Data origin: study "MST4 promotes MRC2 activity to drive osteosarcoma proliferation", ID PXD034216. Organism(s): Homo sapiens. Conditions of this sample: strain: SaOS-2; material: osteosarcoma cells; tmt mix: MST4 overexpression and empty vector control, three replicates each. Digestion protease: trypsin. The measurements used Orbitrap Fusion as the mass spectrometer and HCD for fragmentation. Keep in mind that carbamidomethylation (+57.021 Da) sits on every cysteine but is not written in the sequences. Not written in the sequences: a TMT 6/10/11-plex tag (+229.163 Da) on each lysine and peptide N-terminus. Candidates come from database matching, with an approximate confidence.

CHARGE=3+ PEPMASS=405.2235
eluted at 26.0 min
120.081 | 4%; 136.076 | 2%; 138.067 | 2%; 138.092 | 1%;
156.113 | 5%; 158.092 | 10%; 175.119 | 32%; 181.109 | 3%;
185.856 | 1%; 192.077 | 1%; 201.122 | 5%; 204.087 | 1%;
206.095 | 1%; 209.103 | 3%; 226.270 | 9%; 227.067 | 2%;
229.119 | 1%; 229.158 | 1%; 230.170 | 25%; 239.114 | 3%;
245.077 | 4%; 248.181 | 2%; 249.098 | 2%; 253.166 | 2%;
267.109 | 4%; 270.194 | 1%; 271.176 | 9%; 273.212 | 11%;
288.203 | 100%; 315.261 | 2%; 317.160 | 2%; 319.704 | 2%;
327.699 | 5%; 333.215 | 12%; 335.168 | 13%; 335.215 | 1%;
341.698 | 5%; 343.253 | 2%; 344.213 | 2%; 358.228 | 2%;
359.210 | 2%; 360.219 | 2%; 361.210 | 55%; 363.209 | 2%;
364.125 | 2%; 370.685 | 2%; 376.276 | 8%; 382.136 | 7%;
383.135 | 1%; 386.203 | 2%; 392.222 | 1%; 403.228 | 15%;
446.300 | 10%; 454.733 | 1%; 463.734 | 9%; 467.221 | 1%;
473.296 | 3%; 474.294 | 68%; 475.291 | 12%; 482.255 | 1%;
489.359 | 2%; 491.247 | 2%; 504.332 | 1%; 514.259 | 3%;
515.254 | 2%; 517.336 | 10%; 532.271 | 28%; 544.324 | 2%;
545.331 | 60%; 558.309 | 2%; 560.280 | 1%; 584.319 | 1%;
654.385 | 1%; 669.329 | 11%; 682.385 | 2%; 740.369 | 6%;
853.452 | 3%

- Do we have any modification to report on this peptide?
  No.

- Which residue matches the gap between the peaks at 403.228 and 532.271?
  The match is glutamate (E): gap 129.043, residue mass 129.043.

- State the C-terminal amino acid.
  R, that is, arginine.

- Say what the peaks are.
  m/z 158.092: y(1)-NH3
m/z 175.119: y(1)
m/z 181.109: internal-AH-CO
m/z 201.122: internal-DL-CO
m/z 209.103: internal-AH
m/z 227.067: internal-ED-H2O
m/z 229.119: internal-DL
m/z 230.170: tag ion
m/z 239.114: internal-HE-CO
m/z 245.077: internal-ED
m/z 249.098: internal-HE-H2O
m/z 267.109: internal-HE
m/z 270.194: y(2)-H2O
m/z 271.176: y(2)-NH3
m/z 288.203: y(2)
m/z 333.215: a(1)
m/z 335.168: y(5)++
m/z 341.698: b(4)++
m/z 361.210: b(1)
m/z 364.125: internal-HED-H2O
m/z 370.685: y(6)++
m/z 382.136: internal-HED
m/z 386.203: y(3)-NH3
m/z 403.228: y(3)
m/z 446.300: a(2)
m/z 454.733: b(6)-H2O++
m/z 463.734: b(6)++
m/z 474.294: b(2)
m/z 514.259: y(4)-H2O
m/z 517.336: a(3)
m/z 532.271: y(4)
m/z 545.331: b(3)
m/z 669.329: y(5)
m/z 682.385: b(4)
m/z 740.369: y(6)
m/z 853.452: y(7)

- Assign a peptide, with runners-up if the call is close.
  1) MLAHEDLR: 99%

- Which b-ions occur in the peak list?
  b1, b2, b3, b4 and b6.

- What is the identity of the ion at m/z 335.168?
  m/z 335.168, ion y(5)++, the last 5 residues (HEDLR), charge 2+.

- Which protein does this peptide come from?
  ADP-ribosylation factor-like protein 5A (ARL5A, Q9Y689), residues 109 to 116 (shared; other genes: 1).